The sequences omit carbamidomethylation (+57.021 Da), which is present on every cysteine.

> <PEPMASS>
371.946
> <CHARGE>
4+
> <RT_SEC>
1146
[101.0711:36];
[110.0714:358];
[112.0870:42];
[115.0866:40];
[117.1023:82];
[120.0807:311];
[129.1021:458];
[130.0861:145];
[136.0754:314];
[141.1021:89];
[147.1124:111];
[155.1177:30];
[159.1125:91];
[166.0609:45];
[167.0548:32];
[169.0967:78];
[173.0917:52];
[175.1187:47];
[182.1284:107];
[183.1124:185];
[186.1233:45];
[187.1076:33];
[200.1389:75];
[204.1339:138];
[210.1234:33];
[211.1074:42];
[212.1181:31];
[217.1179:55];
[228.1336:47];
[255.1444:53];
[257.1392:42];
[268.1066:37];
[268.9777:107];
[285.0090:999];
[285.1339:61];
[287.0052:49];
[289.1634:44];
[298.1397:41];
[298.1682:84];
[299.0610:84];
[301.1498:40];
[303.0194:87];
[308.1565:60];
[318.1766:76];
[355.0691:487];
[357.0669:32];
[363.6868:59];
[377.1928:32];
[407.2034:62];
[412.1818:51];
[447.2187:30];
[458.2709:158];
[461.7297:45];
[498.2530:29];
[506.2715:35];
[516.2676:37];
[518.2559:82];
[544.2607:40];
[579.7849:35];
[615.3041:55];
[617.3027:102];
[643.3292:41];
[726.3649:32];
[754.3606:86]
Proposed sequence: VQVYSRHPAENGK (99%)
Mods: none; Formula: C64H101N21O20; Calculated mass: 1483.7532 Da; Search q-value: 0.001
Fragment assignments: 101.0711 imm. Q, 110.0714 imm. H, 112.0870 imm. R-NH3, 129.1021 y1-H2O, 130.0861 y1-NH3, 136.0754 imm. Y, 147.1124 y1, 186.1233 y2-H2O, 187.1076 y2-NH3, 200.1389 a2, 204.1339 y2, 210.1234 b2-H2O, 211.1074 b2-NH3, 228.1336 b2, 298.1397 int. PAE, 301.1498 y3-NH3, 308.1565 y6²⁺, 318.1766 y3, 407.2034 int. YSR, 412.1818 int. PAEN, 447.2187 y4, 498.2530 y9²⁺, 506.2715 int. VYSR, 518.2559 y5, 544.2607 int. YSRH, 579.7849 y10²⁺, 615.3041 y6

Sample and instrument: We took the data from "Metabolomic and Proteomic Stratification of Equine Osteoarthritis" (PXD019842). This sample is of Equus caballus origin. Sample details: material: synovial fluid; extract: ProteoMiner depleted. The sample was digested using trypsin. The instrument in this experiment was Q Exactive.